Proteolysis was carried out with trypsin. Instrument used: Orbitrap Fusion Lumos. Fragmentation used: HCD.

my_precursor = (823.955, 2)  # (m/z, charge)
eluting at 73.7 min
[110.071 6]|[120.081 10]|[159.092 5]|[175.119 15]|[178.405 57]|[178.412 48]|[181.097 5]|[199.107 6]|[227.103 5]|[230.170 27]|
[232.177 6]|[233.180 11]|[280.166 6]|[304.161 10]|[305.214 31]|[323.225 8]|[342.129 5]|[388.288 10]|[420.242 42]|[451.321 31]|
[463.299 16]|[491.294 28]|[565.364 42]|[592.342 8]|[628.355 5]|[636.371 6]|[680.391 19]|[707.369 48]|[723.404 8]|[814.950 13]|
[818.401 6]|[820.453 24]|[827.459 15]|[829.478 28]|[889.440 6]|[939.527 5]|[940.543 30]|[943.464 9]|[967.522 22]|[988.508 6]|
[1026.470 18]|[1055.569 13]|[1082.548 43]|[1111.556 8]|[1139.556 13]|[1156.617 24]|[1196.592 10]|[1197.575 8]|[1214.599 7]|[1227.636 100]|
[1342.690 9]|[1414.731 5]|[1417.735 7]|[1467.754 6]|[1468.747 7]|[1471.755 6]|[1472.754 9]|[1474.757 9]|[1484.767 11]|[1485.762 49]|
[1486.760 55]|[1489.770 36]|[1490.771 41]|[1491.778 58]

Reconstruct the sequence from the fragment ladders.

From precursor m/z 823.955 and charge 2+, the neutral mass comes to 1645.895 Da.

y ions, from the C-terminus, starting at water plus a proton (19.018):
y1 451.321: +432.303 = K(+304.21)
y2 565.364: +114.043 = N
y3 680.391: +115.027 = D
y4 827.459: +147.068 = F
y5 940.543: +113.084 = L/I
y6 1055.569: +115.026 = D
y7 1156.617: +101.048 = T
Last y ion to whole peptide (MH+): 490.29 = W with the terminal +304.21

The b ions, taken from the N-terminus, build up from a proton (1.007):
b1 491.294: +490.287 = W with the terminal +304.21
b2 592.342: +101.048 = T
b3 707.369: +115.027 = D
b4 820.453: +113.084 = L/I
b5 967.522: +147.069 = F
b6 1082.548: +115.026 = D
b7 1196.592: +114.044 = N
The gap from the last b ion to the whole peptide (MH+, less water) is 432.30, which corresponds to K(+304.21)

The peptide assignment is (+304.21)-WTDLFDNK(+304.21), for which the calculated mass is 1645.896 Da. The steps do not tell L from I, so the letters chosen there are not shown by the ladders.

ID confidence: very strong, 99%
Interpreted peaks: 120.081: Imm-F; 159.092: Imm-W; 305.214: cleaved tag; 451.321: y1; 463.299: a1; 491.294: b1; 565.364: y2; 592.342: b2; 680.391: y3; 707.369: b3; 814.950: p-H2O^2+; 820.453: b4; 827.459: y4; 939.527: a5; 940.543: y5; 967.522: b5; 1055.569: y6; 1082.548: b6; 1156.617: y7; 1196.592: b7
Likely co-fragmented peptide: (+304.21)-DPWDAVLLEER [z=2] - 175.119: y1; 304.161: y2; 818.401: b4; 829.478: y7; 889.440: b5; 988.508: b6; 1227.636: y10; 1472.754: b10